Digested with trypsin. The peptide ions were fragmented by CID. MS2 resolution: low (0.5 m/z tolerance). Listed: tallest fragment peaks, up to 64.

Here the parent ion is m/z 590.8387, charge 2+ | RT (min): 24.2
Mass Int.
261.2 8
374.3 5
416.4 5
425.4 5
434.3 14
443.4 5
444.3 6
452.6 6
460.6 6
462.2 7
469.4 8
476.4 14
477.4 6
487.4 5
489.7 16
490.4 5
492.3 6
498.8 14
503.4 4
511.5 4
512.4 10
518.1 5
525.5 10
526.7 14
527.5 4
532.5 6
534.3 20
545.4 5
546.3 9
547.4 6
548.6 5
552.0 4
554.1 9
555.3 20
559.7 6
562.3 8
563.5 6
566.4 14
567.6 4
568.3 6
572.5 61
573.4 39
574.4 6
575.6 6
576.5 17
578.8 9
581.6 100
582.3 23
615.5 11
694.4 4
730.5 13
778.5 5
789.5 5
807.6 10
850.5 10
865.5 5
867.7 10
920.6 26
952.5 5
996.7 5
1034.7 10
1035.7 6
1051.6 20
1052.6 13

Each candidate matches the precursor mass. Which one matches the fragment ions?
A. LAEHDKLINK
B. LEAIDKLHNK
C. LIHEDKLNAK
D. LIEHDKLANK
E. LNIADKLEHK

A, namely LAEHDKLINK.

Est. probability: 0.99
Assigned peaks:
y2 261.2
y3 374.3
y7++ or b4-NH3 434.3
y4-H2O 469.4
y4 487.4
y8++ 498.8
y9++ 534.3
b5 566.4
p-H2O++ 581.6
y5 615.5
b6 694.4
y6 730.5
b7-H2O 789.5
b7 807.6
y7-NH3 850.5
y7 867.7
b8 920.6
y8 996.7
b9 1034.7
b9 13C 1035.7